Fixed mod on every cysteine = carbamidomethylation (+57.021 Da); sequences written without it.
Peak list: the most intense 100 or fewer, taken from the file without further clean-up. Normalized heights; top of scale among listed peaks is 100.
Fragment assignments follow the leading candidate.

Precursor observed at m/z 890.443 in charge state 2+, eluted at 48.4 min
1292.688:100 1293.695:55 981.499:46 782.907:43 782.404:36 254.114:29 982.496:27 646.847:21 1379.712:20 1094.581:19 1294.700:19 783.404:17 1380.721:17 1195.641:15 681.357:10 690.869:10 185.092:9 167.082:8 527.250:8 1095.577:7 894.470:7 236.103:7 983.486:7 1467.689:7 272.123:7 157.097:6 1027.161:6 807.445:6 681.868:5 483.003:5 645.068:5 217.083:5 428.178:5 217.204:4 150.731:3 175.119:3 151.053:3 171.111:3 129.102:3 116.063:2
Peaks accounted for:
175.119 y1
807.445 y6
894.470 y7
981.499 y8
1094.581 y9
1195.641 y10
1292.688 y11
646.847 y11^2
1379.712 y12
782.404 y14^2
217.083 b2
681.357 y12-H2O^2
157.097 int(PS-CO)
167.082 int(PS-H2O)
185.092 int(PS)
254.114 int(PSS-H2O)
272.123 int(PSS)
782.907 y14^2 isotope
783.404 y14^2 2nd isotope
982.496 y8 isotope
1095.577 y9 isotope
1293.695 y11 isotope
1294.700 y11 2nd isotope
1380.721 y12 isotope
Proposed peptide: TDPSSPTISSYENLLR
Assignment confidence: 99%
PTMs: none; Calculated monoisotopic mass: 1778.8687 Da; Share of listed intensity explained: 87%; Bond coverage: 9 of 15; Protein match: Spindle and kinetochore-associated protein 3 (SKA3, Q8IX90); Residues: 342-357; Neutral mass: 1778.871 Da

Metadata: This sample is of Homo sapiens origin. Fragmented by HCD.